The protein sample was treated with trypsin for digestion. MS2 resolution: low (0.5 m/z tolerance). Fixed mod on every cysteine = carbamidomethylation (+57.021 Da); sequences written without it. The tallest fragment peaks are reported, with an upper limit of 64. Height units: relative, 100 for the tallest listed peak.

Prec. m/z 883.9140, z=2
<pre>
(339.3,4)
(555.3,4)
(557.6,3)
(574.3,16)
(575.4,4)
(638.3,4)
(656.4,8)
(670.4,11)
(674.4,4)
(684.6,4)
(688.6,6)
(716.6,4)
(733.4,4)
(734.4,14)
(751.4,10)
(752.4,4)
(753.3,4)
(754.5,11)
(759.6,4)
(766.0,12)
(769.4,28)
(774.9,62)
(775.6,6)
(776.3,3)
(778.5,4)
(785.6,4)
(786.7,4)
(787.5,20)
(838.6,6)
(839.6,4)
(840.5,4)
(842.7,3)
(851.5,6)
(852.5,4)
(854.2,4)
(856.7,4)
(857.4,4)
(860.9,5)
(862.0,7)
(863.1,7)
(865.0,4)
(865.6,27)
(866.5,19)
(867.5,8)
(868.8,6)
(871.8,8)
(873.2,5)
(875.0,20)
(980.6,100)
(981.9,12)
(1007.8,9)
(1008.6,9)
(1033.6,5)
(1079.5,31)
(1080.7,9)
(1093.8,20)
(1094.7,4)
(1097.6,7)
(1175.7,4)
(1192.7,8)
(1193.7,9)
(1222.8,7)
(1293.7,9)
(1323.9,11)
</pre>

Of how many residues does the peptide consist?
17 amino acid residues.

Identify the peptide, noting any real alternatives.
FAPSATIVDMCPASSGR 99%

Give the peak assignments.
574.3 [y6], 734.4 [y7], 865.6 [y8], 980.6 [y9], 1079.5 [y10], 1192.7 [y11], 1293.7 [y12], 774.9 [y15^2], 688.6 [b7], 787.5 [b8], 1033.6 [b10], 1193.7 [b11], 766.0 [y15-H2O^2], 670.4 [b7-H2O], 769.4 [b8-H2O], 875.0 [prec-H2O^2], 866.5 [y8 M+1], 1080.7 [y10 M+1]

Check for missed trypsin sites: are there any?
No.

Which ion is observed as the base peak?
Identity of m/z 980.6: y9 - the last 9 residues (DMCPASSGR), charge 1+.

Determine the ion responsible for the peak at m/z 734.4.
The peak at m/z 734.4 belongs to y7, i.e. the last 7 residues (CPASSGR), charge 1+.

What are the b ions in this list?
b7, b8, b10 and b11.